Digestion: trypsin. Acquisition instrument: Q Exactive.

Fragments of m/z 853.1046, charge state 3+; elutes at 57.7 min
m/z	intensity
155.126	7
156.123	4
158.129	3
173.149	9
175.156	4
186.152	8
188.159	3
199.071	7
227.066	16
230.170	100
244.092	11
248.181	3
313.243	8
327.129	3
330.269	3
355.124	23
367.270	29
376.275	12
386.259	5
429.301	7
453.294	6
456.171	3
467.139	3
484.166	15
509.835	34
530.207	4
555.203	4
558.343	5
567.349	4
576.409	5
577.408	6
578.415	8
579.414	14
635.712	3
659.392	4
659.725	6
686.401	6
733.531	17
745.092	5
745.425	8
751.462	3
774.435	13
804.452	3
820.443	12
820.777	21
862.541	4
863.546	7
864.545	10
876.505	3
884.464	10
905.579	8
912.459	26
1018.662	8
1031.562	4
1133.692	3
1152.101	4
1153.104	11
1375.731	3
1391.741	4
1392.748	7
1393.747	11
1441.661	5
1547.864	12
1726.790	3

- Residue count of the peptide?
  It has 16 residues.

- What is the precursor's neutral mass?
  Computed: 2556.292 Da. Method: (m/z − 1.00728) × 3.

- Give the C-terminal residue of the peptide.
  K (lysine).

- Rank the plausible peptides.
  [+42.0106]-S[+79.9663]DQEAK[+229.1629]PSTEDLGDK[+229.1629]K[+229.1629]
Confidence: 0.99

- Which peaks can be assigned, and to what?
  whole tag 230.170
y5^2 509.835
y2^2 367.270
b6-H3PO4 912.459
b3-H3PO4 355.124
p-H3PO4^3+i 820.777
y2 733.531
b2-H3PO4 227.066
b4-H3PO4 484.166
y10^2 774.435
p-H3PO4^3 820.443
y1 376.275
y10 1547.864
internal DQ 244.092
y4 905.579
y14^3+i 745.425
y5 1018.662
internal AK[+229.1629] 429.301
internal QEAK[+229.1629] 686.401
y4^2 453.294
y6-H2O^2 558.343
y14^3 745.092
b11-H3PO4 1441.661
b5-H3PO4 555.203
y6^2 567.349
internal PSTED 530.207
y6 1133.692
b14-H3PO4 1726.790